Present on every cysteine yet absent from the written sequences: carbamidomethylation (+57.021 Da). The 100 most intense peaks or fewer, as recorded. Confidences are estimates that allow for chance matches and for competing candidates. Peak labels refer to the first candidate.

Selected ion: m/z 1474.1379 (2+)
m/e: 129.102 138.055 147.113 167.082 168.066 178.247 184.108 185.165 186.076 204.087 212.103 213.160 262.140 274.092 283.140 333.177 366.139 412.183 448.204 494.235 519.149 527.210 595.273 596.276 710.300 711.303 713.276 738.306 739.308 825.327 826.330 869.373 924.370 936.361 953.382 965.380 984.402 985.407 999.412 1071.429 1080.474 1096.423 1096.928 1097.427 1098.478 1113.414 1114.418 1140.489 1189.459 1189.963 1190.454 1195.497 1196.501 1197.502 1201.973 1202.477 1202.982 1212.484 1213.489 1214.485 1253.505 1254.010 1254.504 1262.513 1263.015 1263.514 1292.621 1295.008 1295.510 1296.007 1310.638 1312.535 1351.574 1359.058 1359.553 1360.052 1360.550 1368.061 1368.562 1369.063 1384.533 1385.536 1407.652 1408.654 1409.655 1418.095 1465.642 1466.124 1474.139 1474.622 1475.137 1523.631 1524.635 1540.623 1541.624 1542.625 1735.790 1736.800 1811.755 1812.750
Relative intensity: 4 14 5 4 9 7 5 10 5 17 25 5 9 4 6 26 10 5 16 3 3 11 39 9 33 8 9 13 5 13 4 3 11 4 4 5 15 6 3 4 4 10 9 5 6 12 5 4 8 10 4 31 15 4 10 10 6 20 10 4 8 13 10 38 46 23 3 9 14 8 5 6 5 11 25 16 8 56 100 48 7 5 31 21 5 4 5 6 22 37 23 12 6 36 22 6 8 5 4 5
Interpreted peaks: 147.113 y1 +K, 262.140 y2 +D, 333.177 y3 +A, 448.204 y4 +D, 595.273 y5 +F, 710.300 y6 +D, 825.327 y7 +D, 953.382 y8 +Q, 1113.414 y9 +C, 1212.484 y10 +V, 1384.533 y12 +GD, 1540.623 y14 +GV, 1811.755 y16 +RD, 999.412 y18^2 +AD, 1262.513 y23^2, 1368.061 y25^2 +PN, 213.160 b2 +LV, 1292.621 b12, 1407.652 b13 +D, 1735.790 b17, 129.102 y1-H2O, 936.361 y8-NH3, 1253.505 y23-H2O^2, 1359.058 y25-H2O^2, 1359.553 y25-NH3^2, 185.165 a2, 1474.139 prec^2, 184.108 internal PN-CO, 212.103 internal PN, 283.140 internal PGQ, 412.183 internal PGQE, 494.235 internal PNPGQ, 519.149 internal CQDD, 527.210 internal PGQED, 596.276 y5 isotope, 711.303 y6 isotope, 826.330 y7 isotope, 1114.418 y9 isotope, 1213.489 y10 isotope, 1214.485 y10 2nd isotope, 1254.010 y23-H2O^2 isotope, 1254.504 y23-H2O^2 2nd isotope, 1263.015 y23^2 isotope, 1263.514 y23^2 2nd isotope, 1360.052 y25-NH3^2 isotope, 1360.550 y25-NH3^2 2nd isotope, 1368.562 y25^2 isotope, 1369.063 y25^2 2nd isotope, 1385.536 y12 isotope, 1408.654 b13 isotope, 1409.655 b13 2nd isotope, 1541.624 y14 isotope, 1542.625 y14 2nd isotope, 1736.800 b17 isotope, 1812.750 y16 isotope
Call: LVPNPGQEDADRDGVGDVCQDDFDADK, secure
PTMs: only the fixed ones
Mass error: +1.3 ppm
Explained intensity: 68%
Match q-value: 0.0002
Protein match: Cartilage oligomeric matrix protein (COMP, P49747)
Position in protein: 486-512
Organism: Homo sapiens
Measured neutral mass: 2946.261 Da

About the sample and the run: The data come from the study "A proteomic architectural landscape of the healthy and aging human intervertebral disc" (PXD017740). Sampled organism(s): Homo sapiens. Conditions of this sample: material: intervertebral disc; extract: 4M guanidine hydrochloride extract, tryptic peptides; fraction: high pH reversed-phase fraction 2. The digest was prepared with trypsin. Run on Orbitrap Fusion Lumos, fragmented with HCD.